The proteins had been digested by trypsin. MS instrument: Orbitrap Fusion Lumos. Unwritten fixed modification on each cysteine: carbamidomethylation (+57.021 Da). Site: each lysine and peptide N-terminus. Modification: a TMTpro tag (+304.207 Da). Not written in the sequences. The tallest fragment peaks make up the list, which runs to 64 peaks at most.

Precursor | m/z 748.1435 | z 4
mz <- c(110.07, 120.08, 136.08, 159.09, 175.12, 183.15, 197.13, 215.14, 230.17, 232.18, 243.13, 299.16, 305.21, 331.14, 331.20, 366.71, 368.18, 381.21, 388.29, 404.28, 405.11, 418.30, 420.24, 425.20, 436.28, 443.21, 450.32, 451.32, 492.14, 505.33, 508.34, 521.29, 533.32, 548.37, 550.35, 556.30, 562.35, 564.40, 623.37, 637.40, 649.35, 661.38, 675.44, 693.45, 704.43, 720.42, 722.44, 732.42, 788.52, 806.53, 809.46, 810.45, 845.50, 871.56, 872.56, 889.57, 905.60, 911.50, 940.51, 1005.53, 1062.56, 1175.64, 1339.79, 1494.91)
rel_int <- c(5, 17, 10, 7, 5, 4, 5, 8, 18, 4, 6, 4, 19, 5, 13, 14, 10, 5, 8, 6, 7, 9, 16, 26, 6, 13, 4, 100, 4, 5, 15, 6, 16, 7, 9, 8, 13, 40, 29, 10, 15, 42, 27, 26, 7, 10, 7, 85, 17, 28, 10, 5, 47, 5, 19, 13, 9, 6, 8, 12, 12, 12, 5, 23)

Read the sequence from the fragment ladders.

With a charge of 4+, the precursor at m/z 748.1435 amounts to 2988.545 Da as a neutral molecule.

y series from the C-terminal end, starting value H2O + H+ (19.018):
y1 451.32: +432.30 = K(+304.21)
y2 564.40: +113.08 = L/I
y3 693.45: +129.05 = E
y4 806.53: +113.08 = L/I
y5 905.60: +99.07 = V
Mass difference, last y ion to MH+: 2083.95 = a gap, left open

b ladder (N-terminus first), start = proton (1.007):
b1 420.24: +419.23 = D with the terminal +304.21
b2 533.32: +113.08 = L/I
b3 661.38: +128.06 = Q
b4 732.42: +71.04 = A
b5 845.50: +113.08 = L/I
b6 1005.53: +160.03 = C(+57.02)
b7 1062.56: +57.03 = G
b8 1175.64: +113.08 = L/I

b 1175.64 plus y 905.60 differs from the neutral mass plus two protons by 909.32 = a gap, left open

Partial sequence: DLQALCGL[gap 909.32]VLELK. I and L are not distinguished.

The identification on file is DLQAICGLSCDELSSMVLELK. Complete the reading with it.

- SC[+57.0215]DELSSM: calculated 909.321, observed 909.32
The whole peptide comes to 2988.547 Da, against 2988.545 measured.

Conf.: 99%
Peak assignments:
215.14 EL-28 internal
243.13 EL internal
305.21 tag ion
331.14 ICG internal
405.11 CDE internal
420.24 b1
451.32 y1
492.14 SCDE internal
505.33 a2
533.32 b2
564.40 y2
661.38 b3
675.44 y3-18
693.45 y3
704.43 a4
732.42 b4
788.52 y4-18
806.53 y4
845.50 b5
905.60 y5
1005.53 b6
1062.56 b7
1175.64 b8